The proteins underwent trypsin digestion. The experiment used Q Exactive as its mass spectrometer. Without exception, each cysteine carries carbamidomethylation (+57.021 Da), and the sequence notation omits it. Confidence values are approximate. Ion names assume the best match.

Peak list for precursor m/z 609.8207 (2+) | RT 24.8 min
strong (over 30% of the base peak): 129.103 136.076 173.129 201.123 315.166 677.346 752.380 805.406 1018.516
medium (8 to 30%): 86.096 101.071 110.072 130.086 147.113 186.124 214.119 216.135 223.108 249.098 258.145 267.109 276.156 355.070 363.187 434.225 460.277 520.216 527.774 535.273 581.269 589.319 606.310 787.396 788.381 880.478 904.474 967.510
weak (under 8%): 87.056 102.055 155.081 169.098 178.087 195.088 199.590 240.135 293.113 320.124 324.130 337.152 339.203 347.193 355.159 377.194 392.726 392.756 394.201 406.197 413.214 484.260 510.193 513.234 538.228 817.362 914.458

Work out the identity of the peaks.
87.056	Imm-N
101.071	Imm-Q
102.055	Imm-E
129.103	y(1)-H2O
130.086	y(1)-NH3
147.113	y(1)
173.129	a(2)
186.124	int. VN-CO
201.123	b(2)
214.119	int. VN
258.145	y(2)-H2O
276.156	y(2)
315.166	b(3)
363.187	y(3)
394.201	y(8)-H2O^2
413.214	int. NVQA
434.225	y(4)
535.273	y(5)
606.310	y(6)
677.346	y(7)
787.396	y(8)-H2O
788.381	y(8)-NH3
805.406	y(8)
904.474	y(9)
1018.516	y(10)

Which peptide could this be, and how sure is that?
TVNVQAATASEK
Certainty: 0.99
Probably co-isolated: YSSKYELAEK (2+, m/z 609.31): y(3) 347.193, y(4) 460.277, y(5) 589.319, y(6) 752.380, y(7) 880.478, y(8) 967.510